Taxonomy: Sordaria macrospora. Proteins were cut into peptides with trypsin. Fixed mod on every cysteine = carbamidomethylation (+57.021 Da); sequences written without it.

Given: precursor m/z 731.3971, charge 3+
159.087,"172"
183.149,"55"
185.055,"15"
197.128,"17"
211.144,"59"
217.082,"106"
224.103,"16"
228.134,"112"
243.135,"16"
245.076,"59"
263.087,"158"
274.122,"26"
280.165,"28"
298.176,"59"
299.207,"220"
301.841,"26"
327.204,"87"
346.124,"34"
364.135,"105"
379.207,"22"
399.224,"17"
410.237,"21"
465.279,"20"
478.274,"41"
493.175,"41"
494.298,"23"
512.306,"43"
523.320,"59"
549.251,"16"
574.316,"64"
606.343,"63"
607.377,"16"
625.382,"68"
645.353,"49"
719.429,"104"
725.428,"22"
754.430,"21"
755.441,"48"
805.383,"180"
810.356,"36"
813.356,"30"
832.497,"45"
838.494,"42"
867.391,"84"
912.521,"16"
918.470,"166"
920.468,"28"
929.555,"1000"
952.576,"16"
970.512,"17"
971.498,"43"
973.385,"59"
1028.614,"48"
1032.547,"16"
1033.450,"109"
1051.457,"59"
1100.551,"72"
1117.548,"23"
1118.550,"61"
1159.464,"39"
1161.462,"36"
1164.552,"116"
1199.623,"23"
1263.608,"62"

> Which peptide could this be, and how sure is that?
KCIM[Oxidation]NFGPSLVPLLQVGFR
Est. probability: 99%

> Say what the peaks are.
929.555  y8
1164.552  b10
228.134  int(QV)
1033.450  b9-H2O
719.429  y6
867.391  b7
1100.551  b10-CH4SO
606.343  y5
1263.608  b11
298.176  int(PSL)
211.144  int(PL)
1051.457  b9
183.149  int(PL-CO)
1028.614  y9
832.497  y7
478.274  y4
810.356  b6
280.165  int(PSL-H2O)
274.122  int(CI)
1199.623  b11-CH4SO
494.298  int(PSLVP)
379.207  y3
465.279  y8^2+
197.128  int(VP)
607.377  int(PSLVPL)
549.251  b4
912.521  y8-NH3
1032.547  y18^2+

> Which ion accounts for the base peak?
m/z 929.555 is y8: the last 8 residues (PLLQVGFR), charge 1+.

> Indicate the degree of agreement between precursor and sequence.
Error +2.2 ppm vs. calculated m/z 731.3955.